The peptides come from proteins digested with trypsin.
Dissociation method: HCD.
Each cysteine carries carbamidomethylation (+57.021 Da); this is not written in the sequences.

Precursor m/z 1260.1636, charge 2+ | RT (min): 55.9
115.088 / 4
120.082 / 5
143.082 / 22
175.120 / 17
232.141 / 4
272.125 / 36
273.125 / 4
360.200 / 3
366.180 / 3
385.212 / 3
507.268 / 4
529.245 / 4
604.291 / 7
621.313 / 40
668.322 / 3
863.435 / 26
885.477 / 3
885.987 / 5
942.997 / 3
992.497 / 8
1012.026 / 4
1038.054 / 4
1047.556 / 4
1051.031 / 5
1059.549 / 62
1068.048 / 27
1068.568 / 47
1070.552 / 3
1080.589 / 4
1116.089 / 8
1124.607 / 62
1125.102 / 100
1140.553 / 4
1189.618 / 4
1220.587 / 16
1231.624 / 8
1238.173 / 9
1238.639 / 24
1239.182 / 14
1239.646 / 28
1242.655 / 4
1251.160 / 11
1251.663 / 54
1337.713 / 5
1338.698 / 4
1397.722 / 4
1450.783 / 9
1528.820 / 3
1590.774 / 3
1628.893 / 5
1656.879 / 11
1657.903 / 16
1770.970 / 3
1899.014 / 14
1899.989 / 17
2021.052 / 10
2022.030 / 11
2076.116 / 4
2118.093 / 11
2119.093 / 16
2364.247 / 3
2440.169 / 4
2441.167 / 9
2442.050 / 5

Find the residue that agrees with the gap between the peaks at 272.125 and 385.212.
gap=113.087; residue=leucine or isoleucine (L/I); residue mass=113.084

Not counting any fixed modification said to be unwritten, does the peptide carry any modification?
None to report.

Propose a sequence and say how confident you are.
AAELPPGNYRLVVFELENFQGR
Estimated probability: 99%

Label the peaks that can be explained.
175.120 -> y1+, 232.141 -> y2+, 360.200 -> y3+, 507.268 -> y4+, 621.313 -> y5+, 863.435 -> y7+, 992.497 -> y8+, 1238.639 -> y10+, 1450.783 -> y12+, 1068.048 -> y18++, 1124.607 -> y19++, 143.082 -> b2+, 272.125 -> b3+, 385.212 -> b4+, 1656.879 -> b15+, 885.477 -> b16++, 1899.014 -> b17+, 604.291 -> y5-NH3+, 1220.587 -> y10-H2O+, 2021.052 -> y17-NH3+, 2118.093 -> y18-NH3+, 1059.549 -> y18-NH3++, 1116.089 -> y19-NH3++, 115.088 -> a2+, 1628.893 -> a15+, 1251.160 -> precursor-H2O++, 1251.663 -> precursor-NH3++, 366.180 -> internal-PPGN, 529.245 -> internal-PPGNY, 120.082 -> Imm-F, 1125.102 -> y19++ iso1, 1239.646 -> y10+ iso1, 2119.093 -> y18-NH3+ iso1

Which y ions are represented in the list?
y1, y2, y3, y4, y5, y7, y8, y10, y12, y18 and y19.

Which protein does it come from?
Beta-crystallin B1 (CRYBB1, P53674), residues 51 to 72.